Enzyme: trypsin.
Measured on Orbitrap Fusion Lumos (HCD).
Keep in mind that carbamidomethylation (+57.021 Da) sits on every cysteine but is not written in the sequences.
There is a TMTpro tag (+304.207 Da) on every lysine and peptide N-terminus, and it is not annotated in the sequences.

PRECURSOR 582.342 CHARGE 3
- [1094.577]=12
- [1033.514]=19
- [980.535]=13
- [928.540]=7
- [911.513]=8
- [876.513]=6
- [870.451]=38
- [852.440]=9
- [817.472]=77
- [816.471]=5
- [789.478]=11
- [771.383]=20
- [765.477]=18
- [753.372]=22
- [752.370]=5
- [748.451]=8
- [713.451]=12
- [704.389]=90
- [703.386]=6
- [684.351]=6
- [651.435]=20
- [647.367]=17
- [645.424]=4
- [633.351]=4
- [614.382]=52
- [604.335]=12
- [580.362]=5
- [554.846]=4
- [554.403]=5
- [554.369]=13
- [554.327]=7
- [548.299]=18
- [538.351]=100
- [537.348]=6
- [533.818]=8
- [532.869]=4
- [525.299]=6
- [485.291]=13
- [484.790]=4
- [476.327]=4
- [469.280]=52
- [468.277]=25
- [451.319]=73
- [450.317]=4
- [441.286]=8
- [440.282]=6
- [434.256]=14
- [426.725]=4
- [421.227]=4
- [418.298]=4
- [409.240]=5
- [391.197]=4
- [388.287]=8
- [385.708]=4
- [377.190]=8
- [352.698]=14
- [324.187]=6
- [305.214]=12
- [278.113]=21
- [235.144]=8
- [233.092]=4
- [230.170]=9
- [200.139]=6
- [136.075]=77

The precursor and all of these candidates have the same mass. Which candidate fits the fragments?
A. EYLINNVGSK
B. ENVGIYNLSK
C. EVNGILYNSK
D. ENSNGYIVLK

B (ENVGIYNLSK). Matched b and y ion counts: 3 for A, 12 for B, 7 for C and 3 for D.

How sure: 99%
What each peak is: [(136.075, "immonium Y"), (278.113, "internal-YN"), (305.214, "whole tag"), (391.197, "internal-IYN"), (434.256, "b1"), (451.319, "y1"), (538.351, "y2"), (548.299, "b2"), (647.367, "b3"), (651.435, "y3"), (704.389, "b4"), (748.451, "y4-NH3"), (765.477, "y4"), (789.478, "a5"), (817.472, "b5"), (911.513, "y5-NH3"), (928.540, "y5"), (980.535, "b6"), (1094.577, "b7")]